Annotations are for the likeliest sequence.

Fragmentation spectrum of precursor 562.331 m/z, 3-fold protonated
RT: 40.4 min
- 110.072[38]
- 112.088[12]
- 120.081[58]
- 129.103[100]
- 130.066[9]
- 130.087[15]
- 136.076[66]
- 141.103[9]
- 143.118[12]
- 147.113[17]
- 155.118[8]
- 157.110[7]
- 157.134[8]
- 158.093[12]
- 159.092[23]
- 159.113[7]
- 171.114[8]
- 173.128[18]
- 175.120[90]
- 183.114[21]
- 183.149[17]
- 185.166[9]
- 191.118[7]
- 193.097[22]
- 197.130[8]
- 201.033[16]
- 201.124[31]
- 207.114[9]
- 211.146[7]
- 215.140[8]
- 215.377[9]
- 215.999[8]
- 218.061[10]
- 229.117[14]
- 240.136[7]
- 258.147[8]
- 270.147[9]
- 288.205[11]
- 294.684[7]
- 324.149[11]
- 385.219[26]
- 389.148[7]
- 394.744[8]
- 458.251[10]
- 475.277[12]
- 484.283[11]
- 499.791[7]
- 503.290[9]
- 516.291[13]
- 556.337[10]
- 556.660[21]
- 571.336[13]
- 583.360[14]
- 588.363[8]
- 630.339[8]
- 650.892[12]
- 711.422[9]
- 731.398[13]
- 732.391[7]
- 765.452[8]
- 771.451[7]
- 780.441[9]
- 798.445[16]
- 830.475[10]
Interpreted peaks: y1 175.120 | y4 475.277 | y5 588.363 | y5(2+) 294.684 | y7(2+) 394.744 | y13(2+) 650.892 | b3 385.219 | b4 484.283 | b5 583.360 | b7 711.422 | b8 798.445 | b10(2+) 499.791 | y1-H2O 157.110 | y1-NH3 158.093 | y4-NH3 458.251 | y5-NH3 571.336 | y7-NH3 771.451 | b8-H2O 780.441 | precursor-H2O(3+) 556.337 | precursor-NH3(3+) 556.660 | int LSG-H2O 240.136 | int LSG 258.147 | imm R-NH3 112.088
Candidate peptides:
1. RLDVVAGSVTVLSGRR, 0.99
Modified residues: none; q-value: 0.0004; Protein's organism: Homo sapiens; Neutral mass: 1683.971 Da; Order not fixed by the main ion series: R1-D3, A6-G7, S13-R15

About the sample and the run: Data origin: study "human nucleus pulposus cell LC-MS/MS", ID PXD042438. Sample origin: Homo sapiens. The sample: material: nucleus pulposus cells; extract: co-immunoprecipitate, SDS-PAGE in-gel digest. The digesting enzyme was trypsin. MS instrument: Q Exactive | fragmentation: HCD.